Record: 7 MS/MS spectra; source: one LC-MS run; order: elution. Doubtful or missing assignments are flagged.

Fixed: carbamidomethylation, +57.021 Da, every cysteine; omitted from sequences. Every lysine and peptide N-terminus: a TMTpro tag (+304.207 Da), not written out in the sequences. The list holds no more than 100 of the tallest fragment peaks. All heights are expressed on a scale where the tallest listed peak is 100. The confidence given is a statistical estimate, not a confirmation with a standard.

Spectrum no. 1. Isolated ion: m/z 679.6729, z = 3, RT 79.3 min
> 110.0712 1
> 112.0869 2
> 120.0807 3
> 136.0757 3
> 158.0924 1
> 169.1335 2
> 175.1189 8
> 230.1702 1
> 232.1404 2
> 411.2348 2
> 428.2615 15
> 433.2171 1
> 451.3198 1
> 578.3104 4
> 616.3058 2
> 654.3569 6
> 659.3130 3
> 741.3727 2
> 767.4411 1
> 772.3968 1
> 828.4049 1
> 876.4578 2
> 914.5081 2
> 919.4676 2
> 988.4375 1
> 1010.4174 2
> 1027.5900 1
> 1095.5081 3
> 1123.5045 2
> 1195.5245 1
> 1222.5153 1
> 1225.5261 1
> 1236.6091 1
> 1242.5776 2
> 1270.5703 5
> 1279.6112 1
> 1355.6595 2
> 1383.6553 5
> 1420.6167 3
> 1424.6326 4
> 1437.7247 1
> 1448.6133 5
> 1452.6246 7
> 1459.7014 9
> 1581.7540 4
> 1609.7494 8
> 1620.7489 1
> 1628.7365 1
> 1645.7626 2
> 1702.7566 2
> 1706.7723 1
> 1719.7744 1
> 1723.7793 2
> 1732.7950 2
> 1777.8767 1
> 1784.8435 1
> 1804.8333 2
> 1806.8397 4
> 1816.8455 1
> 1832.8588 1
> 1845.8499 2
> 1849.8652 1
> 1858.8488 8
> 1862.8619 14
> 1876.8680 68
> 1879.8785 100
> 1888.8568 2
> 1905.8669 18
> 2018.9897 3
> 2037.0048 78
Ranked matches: none found

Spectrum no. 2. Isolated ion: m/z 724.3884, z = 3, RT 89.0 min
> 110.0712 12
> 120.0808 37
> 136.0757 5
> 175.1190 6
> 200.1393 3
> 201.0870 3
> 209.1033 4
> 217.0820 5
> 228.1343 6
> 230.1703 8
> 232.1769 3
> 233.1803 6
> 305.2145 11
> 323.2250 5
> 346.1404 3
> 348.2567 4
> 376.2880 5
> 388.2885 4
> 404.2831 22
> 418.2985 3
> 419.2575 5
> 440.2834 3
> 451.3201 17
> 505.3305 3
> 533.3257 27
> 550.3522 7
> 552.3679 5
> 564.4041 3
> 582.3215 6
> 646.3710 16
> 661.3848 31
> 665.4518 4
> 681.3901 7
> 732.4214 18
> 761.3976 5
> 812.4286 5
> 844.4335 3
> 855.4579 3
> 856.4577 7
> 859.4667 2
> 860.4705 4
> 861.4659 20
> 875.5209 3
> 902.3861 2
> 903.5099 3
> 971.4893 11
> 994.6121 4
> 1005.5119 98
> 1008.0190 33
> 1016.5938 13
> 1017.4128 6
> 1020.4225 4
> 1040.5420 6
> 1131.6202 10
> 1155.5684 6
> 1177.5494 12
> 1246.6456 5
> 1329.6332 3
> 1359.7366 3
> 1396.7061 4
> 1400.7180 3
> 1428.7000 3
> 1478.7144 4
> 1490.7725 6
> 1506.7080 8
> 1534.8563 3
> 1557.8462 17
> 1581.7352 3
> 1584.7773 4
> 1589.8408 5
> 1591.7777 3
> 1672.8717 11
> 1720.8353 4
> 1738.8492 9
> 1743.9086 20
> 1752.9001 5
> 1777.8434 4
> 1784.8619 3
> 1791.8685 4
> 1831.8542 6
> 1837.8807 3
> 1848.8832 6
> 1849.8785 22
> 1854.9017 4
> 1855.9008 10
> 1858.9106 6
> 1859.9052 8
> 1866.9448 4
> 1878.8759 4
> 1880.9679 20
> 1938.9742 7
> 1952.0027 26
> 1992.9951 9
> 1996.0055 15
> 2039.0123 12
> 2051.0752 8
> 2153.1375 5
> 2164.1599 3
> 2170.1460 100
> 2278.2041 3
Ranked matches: {"NYVMIDDISELTK and a sodium ion in place of a proton (+21.982 Da), position not fixed by the fragments": 0.40}
Peak annotations: {"imm. Y": 136.0757, "cleaved tag": 305.2145, "b1": 419.2575, "y1": 451.3201, "y2": 552.3679, "b2": 582.3215, "y3": 665.4518, "b3": 681.3901, "b4": 812.4286, "y6": 994.6121, "b6": 1040.5420, "y7": 1131.6202, "b7": 1177.5494, "y8": 1246.6456, "y9": 1359.7366, "a10": 1478.7144, "y10": 1490.7725, "b10": 1506.7080, "y11": 1589.8408, "b12": 1720.8353, "y12": 1752.9001}

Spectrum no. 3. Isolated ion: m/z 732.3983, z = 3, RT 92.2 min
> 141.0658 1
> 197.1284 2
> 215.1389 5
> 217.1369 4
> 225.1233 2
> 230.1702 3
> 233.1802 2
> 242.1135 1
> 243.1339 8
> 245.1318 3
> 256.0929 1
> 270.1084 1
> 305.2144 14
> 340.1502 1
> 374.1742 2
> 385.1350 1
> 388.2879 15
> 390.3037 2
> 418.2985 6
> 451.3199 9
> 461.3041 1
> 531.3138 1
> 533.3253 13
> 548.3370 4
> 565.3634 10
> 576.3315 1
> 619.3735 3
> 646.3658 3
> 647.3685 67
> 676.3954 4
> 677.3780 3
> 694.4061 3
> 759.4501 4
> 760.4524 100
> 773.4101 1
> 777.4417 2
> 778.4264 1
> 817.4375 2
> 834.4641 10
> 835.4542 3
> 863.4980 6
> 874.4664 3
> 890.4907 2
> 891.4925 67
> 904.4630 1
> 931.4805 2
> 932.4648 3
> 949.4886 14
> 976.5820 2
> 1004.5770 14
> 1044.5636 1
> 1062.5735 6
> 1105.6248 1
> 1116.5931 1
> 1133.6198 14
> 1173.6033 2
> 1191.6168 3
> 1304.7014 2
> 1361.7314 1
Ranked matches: {"LDNLMLELDGT(-h2o)ENK": 0.90}
Intensity explained: 91% | Species: Rattus norvegicus
Peak annotations: {"int(GT(-h2o))": 141.0658, "int(LE-CO)": 215.1389, "int(LM-CO)": 217.1369, "int(LE-H2O)": 225.1233, "int(LE)": 243.1339, "int(LM)": 245.1318, "int(DGT(-h2o))": 256.0929, "int(GT(-h2o)E)": 270.1084, "cleaved tag": 305.2144, "int(MLE)": 374.1742, "int(DGT(-h2o)E)": 385.1350, "a1": 390.3037, "b1": 418.2985, "y1": 451.3199, "b2": 533.3253, "y2-NH3": 548.3370, "y2": 565.3634, "a3": 619.3735, "b3": 647.3685, "y3-H2O": 676.3954, "y3-NH3": 677.3780, "y3": 694.4061, "b4": 760.4524, "y4": 777.4417, "y5-NH3": 817.4375, "y5": 834.4641, "a5": 863.4980, "b5-NH3": 874.4664, "b5": 891.4925, "y6-H2O": 931.4805, "y6-NH3": 932.4648, "y6": 949.4886, "a6": 976.5820, "b6": 1004.5770, "y7-H2O": 1044.5636, "y7": 1062.5735, "a7": 1105.6248, "b7-NH3": 1116.5931, "b7": 1133.6198, "y8-H2O": 1173.6033, "y8": 1191.6168, "y9": 1304.7014, "b9": 1361.7314}

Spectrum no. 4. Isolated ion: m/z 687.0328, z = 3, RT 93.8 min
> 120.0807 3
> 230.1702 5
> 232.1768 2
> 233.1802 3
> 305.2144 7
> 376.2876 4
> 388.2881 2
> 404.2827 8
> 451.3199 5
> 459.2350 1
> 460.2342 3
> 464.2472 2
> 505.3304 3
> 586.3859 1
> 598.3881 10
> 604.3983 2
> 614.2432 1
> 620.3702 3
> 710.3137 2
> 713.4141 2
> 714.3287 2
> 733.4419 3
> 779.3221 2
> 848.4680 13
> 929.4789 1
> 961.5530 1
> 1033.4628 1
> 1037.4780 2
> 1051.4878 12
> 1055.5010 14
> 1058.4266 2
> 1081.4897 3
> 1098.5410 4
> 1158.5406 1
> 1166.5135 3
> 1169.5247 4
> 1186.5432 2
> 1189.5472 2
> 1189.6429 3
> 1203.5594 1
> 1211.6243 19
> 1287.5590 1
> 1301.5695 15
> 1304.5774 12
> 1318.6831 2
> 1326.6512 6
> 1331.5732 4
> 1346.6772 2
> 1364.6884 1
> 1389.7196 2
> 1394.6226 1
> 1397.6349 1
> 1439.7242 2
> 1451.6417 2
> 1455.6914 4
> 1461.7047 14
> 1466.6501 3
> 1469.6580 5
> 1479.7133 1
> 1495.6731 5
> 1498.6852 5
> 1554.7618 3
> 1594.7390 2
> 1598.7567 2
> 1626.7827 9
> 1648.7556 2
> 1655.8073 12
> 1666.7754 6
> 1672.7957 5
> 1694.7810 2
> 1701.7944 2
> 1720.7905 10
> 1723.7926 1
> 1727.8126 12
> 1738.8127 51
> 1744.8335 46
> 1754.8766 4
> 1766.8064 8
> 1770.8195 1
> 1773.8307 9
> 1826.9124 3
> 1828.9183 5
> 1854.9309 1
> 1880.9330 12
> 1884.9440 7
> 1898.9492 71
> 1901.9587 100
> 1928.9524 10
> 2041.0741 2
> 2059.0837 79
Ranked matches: unidentified

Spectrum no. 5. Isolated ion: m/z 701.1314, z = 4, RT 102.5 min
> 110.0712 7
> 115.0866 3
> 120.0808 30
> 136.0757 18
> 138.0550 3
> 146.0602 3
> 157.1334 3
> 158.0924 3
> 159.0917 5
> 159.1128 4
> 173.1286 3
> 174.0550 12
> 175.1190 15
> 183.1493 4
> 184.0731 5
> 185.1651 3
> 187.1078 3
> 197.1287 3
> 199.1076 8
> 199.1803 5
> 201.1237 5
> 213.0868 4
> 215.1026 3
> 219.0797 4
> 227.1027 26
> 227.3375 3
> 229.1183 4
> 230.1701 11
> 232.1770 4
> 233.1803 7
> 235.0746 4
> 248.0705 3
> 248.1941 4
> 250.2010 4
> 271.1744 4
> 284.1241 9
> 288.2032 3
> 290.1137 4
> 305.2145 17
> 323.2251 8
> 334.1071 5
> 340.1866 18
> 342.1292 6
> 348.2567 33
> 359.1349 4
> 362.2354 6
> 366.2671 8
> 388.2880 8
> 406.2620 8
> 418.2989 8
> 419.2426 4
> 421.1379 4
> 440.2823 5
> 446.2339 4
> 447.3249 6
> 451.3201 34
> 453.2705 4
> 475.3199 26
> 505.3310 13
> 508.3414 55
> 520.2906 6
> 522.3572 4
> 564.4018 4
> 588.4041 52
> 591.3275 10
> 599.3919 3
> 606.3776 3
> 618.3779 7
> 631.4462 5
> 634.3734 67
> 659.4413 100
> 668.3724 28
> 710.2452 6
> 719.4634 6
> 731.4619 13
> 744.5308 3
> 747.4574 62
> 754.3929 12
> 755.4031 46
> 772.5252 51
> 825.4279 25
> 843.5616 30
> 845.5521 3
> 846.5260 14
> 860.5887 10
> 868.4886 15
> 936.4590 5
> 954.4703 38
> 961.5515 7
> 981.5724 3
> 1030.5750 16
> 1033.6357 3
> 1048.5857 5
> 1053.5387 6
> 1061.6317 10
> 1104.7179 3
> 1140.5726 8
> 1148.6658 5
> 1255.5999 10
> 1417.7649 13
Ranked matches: {"GILAIAW(diox)SM(ox)ADPELLLSCGK": 0.80, "GILAIAW(diox)SMADP(ox)ELLLSCGK": 0.10}
The doubt is over which residue is modified.
Species: Rattus norvegicus
Peak annotations, taking the likeliest candidate: {"imm. W": 159.0917, "int(ADP)": 284.1241, "cleaved tag": 305.2145, "int(M(ox)AD)": 334.1071, "int(PEL)": 340.1866, "int(DPE)": 342.1292, "b1": 362.2354, "int(SM(ox)AD)": 421.1379, "a2": 447.3249, "y1": 451.3201, "int(PELL)": 453.2705, "b2": 475.3199, "y2": 508.3414, "b3": 588.4041, "a4": 631.4462, "b4": 659.4413, "y3": 668.3724, "a5": 744.5308, "y4": 755.4031, "b5": 772.5252, "b6": 843.5616, "y5": 868.4886, "y6": 981.5724, "a7": 1033.6357, "b7": 1061.6317, "b8": 1148.6658, "y10-H2O": 1417.7649}

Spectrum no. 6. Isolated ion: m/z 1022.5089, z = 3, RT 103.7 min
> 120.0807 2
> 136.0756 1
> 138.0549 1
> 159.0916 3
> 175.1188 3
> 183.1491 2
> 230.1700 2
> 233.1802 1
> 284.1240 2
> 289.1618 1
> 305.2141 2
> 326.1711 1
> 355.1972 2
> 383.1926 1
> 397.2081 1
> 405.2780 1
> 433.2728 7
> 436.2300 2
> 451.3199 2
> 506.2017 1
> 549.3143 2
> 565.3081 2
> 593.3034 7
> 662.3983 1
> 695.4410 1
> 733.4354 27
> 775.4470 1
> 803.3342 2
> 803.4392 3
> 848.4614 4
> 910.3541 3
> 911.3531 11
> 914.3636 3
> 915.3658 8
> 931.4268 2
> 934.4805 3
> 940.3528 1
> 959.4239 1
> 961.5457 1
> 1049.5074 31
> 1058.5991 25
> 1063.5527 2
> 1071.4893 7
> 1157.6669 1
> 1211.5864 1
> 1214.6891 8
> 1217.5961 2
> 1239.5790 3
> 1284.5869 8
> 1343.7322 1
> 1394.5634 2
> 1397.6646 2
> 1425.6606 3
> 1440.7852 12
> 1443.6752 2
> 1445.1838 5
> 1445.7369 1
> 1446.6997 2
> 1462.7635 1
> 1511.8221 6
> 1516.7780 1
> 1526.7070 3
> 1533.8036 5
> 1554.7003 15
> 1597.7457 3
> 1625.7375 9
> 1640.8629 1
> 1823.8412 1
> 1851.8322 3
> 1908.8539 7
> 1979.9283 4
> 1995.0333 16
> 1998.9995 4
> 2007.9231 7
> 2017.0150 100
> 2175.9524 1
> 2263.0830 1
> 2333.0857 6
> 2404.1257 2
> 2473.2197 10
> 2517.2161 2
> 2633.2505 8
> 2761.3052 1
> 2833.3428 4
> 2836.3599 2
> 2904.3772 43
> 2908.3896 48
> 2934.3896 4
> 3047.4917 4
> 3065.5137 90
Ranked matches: {"QCPIMDPAWEAPEGVPIDAIIFGGR with a sodium ion in place of a proton (+21.982 Da); the site is not settled": 0.90}
Peak annotations: {"imm. F": 120.0807, "imm. W": 159.0916, "y1": 175.1188, "int(PEG)": 284.1240, "y3": 289.1618, "cleaved tag": 305.2141, "int(PID)": 326.1711, "int(PEGV)": 383.1926, "int(PIDA)": 397.2081, "a1": 405.2780, "b1": 433.2728, "y4": 436.2300, "y5": 549.3143, "a2": 565.3081, "b2": 593.3034, "y6": 662.3983, "y7": 733.4354, "a4": 775.4470, "b4": 803.4392, "y8": 848.4614, "b5": 934.4805, "y9": 961.5457, "y10": 1058.5991, "b6": 1071.4893, "y11": 1157.6669, "a8": 1211.5864, "y12": 1214.6891, "b8": 1239.5790, "y13": 1343.7322, "a9": 1397.6646, "b9": 1425.6606, "y14": 1440.7852, "y15": 1511.8221, "a10": 1526.7070, "b10": 1554.7003, "a11": 1597.7457, "b11": 1625.7375, "y16": 1640.8629, "a13": 1823.8412, "b13": 1851.8322, "b14": 1908.8539, "a15": 1979.9283, "y19": 1995.0333, "b15": 2007.9231, "y21": 2263.0830, "b18": 2333.0857, "b19": 2404.1257, "y23": 2473.2197, "b20": 2517.2161, "y24": 2633.2505, "precursor": 3065.5137}

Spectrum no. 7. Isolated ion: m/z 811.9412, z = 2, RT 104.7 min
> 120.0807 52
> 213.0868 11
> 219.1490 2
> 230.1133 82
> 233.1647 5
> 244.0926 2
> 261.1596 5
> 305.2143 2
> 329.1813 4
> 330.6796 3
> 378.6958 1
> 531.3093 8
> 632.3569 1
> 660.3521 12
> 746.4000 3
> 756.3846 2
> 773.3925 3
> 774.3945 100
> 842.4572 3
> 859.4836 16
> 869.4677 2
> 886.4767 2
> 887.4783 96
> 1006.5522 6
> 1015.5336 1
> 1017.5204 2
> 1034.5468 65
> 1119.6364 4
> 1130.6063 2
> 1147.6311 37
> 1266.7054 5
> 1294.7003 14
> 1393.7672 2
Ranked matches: {"PEENIFLFVPN": 0.99}
Intensity explained: 98% | Species: Rattus norvegicus
Peak annotations: {"imm. F": 120.0807, "y2-NH3": 213.0868, "y2": 230.1133, "int(IF-CO)": 233.1647, "int(EN)": 244.0926, "int(IF)": 261.1596, "cleaved tag": 305.2143, "y3": 329.1813, "b2": 531.3093, "a3": 632.3569, "b3": 660.3521, "a4": 746.4000, "b4-H2O": 756.3846, "b4": 774.3945, "a5": 859.4836, "b5-H2O": 869.4677, "b5": 887.4783, "a6": 1006.5522, "b6-NH3": 1017.5204, "b6": 1034.5468, "a7": 1119.6364, "b7-NH3": 1130.6063, "b7": 1147.6311, "a8": 1266.7054, "b8": 1294.7003, "b9": 1393.7672}

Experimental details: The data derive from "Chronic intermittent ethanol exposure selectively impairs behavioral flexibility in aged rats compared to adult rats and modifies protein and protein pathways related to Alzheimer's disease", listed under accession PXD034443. Sample source (organism): Rattus norvegicus. The sample: material: hippocampus; time: aged (70 weeks old at start); tmt mix: ethanol gavage and water gavage rats; fraction: 1. The proteins had been digested by trypsin. Acquisition instrument: Q Exactive HF.